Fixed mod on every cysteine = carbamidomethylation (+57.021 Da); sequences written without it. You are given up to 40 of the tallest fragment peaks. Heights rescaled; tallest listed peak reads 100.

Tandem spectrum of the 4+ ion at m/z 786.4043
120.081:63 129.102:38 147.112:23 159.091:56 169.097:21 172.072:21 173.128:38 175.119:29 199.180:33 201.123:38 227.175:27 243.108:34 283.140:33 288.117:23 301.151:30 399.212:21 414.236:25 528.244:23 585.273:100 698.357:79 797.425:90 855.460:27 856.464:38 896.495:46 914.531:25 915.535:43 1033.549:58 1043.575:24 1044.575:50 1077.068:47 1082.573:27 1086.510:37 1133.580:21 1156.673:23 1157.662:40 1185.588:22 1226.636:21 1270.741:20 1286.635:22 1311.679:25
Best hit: VTNGAFTGEISPGMIKDLGATWVVLGHSER (90%)
Share of listed intensity explained: 56% | Cleavages seen: 11 of 29 | Protein match: Triosephosphate isomerase (Tpi1, P17751) | Protein's organism: Mus musculus | Order taken from the database: V1-T2, N3-T7, G8-I10, P12-L18, G19-T21, G26-E29
Marked peaks: {"y5": 585.273, "y7": 797.425, "y6": 698.357, "Imm-F": 120.081, "y19^2": 1033.549, "Imm-W": 159.091, "y20^2": 1077.068, "y8": 896.495, "b2": 201.123, "a2": 173.128, "NGA internal": 243.108, "y1": 175.119, "y9": 1082.573, "y12": 1311.679, "TGE internal": 288.117, "y23^2": 1226.636, "y7^2": 399.212, "NG internal": 172.072}
Looks chimeric with: ATQLLEGLVQELQK, charge 2, m/z 785.45; its peaks: y1 147.112, b3 301.151, b4 414.236, y8 914.531, y9 1043.575

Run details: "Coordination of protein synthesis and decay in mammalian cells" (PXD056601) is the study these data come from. The sample derives from Mus musculus. The protease used was trypsin. Spectra were recorded on Orbitrap Exploris 480 using HCD fragmentation.